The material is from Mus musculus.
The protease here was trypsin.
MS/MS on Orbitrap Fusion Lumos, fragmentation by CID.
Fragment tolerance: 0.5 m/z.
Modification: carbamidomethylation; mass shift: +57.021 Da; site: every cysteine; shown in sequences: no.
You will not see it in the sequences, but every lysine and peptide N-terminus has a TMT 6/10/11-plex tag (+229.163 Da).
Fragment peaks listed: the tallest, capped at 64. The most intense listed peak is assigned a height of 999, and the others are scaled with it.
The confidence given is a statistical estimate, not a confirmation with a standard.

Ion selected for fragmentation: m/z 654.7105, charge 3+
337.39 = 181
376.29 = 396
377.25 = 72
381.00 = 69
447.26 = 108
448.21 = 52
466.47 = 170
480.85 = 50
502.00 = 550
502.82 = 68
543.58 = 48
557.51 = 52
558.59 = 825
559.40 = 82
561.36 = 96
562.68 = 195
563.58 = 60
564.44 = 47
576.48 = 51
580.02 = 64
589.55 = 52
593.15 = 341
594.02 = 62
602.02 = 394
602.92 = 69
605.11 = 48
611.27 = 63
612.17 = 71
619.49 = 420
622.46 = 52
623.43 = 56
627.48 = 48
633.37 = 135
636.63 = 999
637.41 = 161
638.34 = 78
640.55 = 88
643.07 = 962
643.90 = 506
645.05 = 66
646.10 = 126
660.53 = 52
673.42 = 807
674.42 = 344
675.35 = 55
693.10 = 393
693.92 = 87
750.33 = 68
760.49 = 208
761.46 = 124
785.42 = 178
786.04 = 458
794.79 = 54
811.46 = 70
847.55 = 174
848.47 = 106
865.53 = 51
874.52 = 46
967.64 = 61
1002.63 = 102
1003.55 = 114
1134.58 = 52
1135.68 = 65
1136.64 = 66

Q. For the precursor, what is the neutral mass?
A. The neutral mass is 1961.110 Da, from (m/z − 1.00728) × 3.

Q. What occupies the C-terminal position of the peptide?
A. K = lysine.

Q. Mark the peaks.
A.
y1+ 376.29
y2+ 447.26
y3+ 576.48
y4+ 673.42
y4++ 337.39
y5+ 760.49
y6+ 847.55
y7++ 480.85
b4+ 660.53
b6+ 874.52
b7++ 466.47
b8+ 1002.63
b8++ 502.00
b9++ 558.59
b10++ 602.02
b11-H2O++ 636.63
b14-H2O++ or b14-NH3++ 785.42
y1+ M+1 377.25
y4+ M+1 674.42
y6+ M+1 848.47

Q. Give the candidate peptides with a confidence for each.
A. SLTETLGAISSPEAK
Match confidence: 0.99
Could also be: n/a

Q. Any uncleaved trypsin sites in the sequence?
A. There are none.

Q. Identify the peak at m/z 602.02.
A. Ion: b10++. m/z: 602.02. Corresponds to the first 10 residues (SLTETLGAIS), charge 2+.